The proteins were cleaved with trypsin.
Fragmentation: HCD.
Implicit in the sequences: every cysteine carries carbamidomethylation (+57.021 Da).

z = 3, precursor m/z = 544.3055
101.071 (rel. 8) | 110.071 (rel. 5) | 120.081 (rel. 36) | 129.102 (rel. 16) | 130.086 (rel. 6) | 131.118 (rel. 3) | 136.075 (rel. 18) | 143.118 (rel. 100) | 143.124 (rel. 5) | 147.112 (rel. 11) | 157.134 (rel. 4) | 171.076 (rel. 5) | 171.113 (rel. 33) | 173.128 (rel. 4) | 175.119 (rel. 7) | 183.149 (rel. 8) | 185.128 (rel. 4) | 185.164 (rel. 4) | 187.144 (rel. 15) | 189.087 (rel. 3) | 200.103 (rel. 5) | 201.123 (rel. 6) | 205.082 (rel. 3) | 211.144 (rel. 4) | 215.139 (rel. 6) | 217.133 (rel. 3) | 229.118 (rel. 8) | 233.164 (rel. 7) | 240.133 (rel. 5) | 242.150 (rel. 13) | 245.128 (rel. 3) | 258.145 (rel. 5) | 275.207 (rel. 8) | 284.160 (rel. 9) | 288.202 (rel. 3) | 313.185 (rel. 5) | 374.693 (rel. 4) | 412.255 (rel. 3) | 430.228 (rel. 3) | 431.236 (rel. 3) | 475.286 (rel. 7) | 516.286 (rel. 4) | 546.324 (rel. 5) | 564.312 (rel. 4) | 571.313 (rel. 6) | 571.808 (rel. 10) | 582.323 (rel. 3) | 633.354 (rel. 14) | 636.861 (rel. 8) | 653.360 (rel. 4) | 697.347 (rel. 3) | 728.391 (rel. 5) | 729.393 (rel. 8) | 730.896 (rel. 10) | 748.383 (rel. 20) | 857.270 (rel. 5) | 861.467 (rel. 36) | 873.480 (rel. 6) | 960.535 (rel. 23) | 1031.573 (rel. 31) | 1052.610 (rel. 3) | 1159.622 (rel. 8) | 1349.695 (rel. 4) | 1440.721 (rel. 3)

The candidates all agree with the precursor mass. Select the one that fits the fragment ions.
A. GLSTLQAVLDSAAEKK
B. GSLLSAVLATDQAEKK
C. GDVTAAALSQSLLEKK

Result: A, GLSTLQAVLDSAAEKK.

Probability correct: 0.99
Fragment assignments:
101.071: imm(Q)
129.102: y1-18
130.086: y1-17
143.118: a2
147.112: y1
171.076: internal ST-18
171.113: b2
173.128: internal LS-28
187.144: internal TL-28
189.087: internal ST
200.103: internal QA
201.123: internal LS
215.139: internal TL
229.118: internal LD
240.133: b3-18
242.150: internal LQ
258.145: b3
275.207: y2
313.185: internal LQA
374.693: y7^2
412.255: internal LQAV
430.228: internal STLQ
431.236: y8^2
475.286: y4
516.286: y10^2
546.324: y5
571.313: y11-18^2
571.808: y11-17^2
582.323: b6-18
633.354: y6
636.861: y12^2
653.360: b7-18
730.896: y14^2
748.383: y7
861.467: y8
960.535: y9
1031.573: y10
1159.622: y11